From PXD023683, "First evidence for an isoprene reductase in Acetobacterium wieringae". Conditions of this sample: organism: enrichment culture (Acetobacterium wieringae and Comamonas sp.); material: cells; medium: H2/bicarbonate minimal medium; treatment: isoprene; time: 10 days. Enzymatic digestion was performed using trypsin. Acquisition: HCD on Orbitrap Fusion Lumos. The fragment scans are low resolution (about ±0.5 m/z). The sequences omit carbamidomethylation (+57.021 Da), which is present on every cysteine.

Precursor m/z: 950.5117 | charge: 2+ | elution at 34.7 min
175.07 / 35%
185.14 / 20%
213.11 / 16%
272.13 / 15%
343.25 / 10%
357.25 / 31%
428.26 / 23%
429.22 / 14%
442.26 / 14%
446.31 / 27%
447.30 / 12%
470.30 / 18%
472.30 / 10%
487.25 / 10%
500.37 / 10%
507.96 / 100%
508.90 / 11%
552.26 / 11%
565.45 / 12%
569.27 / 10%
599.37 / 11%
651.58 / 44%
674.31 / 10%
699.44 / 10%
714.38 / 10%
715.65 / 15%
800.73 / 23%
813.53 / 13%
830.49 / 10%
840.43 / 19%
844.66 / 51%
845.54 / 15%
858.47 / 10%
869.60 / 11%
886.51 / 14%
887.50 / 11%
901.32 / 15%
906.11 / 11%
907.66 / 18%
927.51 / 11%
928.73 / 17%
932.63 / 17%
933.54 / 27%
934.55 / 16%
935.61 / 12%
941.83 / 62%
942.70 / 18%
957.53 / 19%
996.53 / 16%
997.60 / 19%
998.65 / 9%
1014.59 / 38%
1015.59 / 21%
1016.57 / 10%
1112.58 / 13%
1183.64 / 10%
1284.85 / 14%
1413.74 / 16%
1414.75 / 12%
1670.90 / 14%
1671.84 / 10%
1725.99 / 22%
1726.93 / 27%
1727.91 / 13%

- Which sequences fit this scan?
  VISGIETADAIVAVDRDR (99%)

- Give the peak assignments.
  175.07 -> y1 | 446.31 -> y3 | 830.49 -> y7 | 1014.59 -> y9 | 507.96 -> y9++ | 565.45 -> y10++ | 651.58 -> y12++ | 844.66 -> y16++ | 213.11 -> b2 | 357.25 -> b4 | 470.30 -> b5 | 599.37 -> b6 | 886.51 -> b9 | 957.53 -> b10 | 1725.99 -> b17 | 428.26 -> y3-H2O | 714.38 -> y6-NH3 | 813.53 -> y7-NH3 | 997.60 -> y9-NH3 | 1112.58 -> y10-NH3 | 1183.64 -> y11-NH3 | 1413.74 -> y13-NH3 | 1670.90 -> y16-NH3 | 185.14 -> a2 | 442.26 -> a5 | 858.47 -> a9 | 272.13 -> y2-H2O or a3 | 941.83 -> parent-H2O++ | 998.65 -> y9-NH3 iso1 | 1015.59 -> y9 iso1 | 1414.75 -> y13-NH3 iso1 | 1671.84 -> y16-NH3 iso1 | 1726.93 -> b17 iso1

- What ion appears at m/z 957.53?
  m/z 957.53 is labelled b10, which refers to the first 10 residues (VISGIETADA), charge 1+.

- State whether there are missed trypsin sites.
  The enzyme failed to cut after R16, giving a count of 1.